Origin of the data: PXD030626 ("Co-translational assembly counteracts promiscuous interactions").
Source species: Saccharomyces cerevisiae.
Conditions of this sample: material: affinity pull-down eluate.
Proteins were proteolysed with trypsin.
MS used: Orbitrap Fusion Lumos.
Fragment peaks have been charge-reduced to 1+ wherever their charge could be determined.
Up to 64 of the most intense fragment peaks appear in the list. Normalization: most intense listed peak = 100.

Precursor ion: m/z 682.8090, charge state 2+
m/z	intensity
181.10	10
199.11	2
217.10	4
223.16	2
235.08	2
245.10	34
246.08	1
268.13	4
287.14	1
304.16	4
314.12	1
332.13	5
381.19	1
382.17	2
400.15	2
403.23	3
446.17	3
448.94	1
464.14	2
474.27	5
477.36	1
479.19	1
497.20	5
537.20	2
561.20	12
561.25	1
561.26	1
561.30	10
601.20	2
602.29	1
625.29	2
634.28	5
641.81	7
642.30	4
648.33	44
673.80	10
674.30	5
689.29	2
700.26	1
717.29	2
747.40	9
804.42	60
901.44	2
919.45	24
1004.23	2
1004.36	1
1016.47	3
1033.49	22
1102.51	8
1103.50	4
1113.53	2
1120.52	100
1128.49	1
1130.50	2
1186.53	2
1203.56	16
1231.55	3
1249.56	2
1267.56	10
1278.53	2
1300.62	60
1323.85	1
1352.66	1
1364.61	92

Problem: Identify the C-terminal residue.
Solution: Arginine [R].

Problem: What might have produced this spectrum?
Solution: PM[+15.9949]SNDGVSSAVER [near certain]

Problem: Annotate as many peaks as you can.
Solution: 181.10 is b2-CH4SO; 217.10 is a2; 235.08 is int(M[+15.9949]S); 245.10 is b2; 287.14 is y2-NH3; 304.16 is y2; 314.12 is b3-H2O; 332.13 is b3; 382.17 is b4-CH4SO; 403.23 is y3; 446.17 is b4; 464.14 is int(M[+15.9949]SND); 474.27 is y4; 497.20 is b5-CH4SO; 561.20 is b5; 561.30 is y5; 601.20 is b6-NH3; 634.28 is y12^2; 648.33 is y6; 673.80 is precursor-H2O^2; 674.30 is precursor-NH3^2; 689.29 is a7; 700.26 is b7-NH3; 717.29 is b7; 747.40 is y7; 804.42 is y8; 901.44 is y9-H2O; 919.45 is y9; 1016.47 is y10-NH3; 1033.49 is y10; 1102.51 is y11-H2O; 1103.50 is y11-NH3; 1120.52 is y11; 1203.56 is y12-CH4SO; 1249.56 is y12-H2O; 1267.56 is y12; 1364.61 is precursor

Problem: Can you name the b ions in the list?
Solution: b2, b3, b4, b5 and b7.

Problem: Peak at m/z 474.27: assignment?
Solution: For m/z 474.27, the assignment is y4: the last 4 residues (AVER), charge 1+.

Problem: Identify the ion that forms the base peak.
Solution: The ion y11 gives the peak at m/z 1120.52; it corresponds to the last 11 residues (SNDGVSSAVER), charge 1+.

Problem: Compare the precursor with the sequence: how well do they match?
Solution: m/z calculated: 682.8092. Resulting error: -0.3 ppm.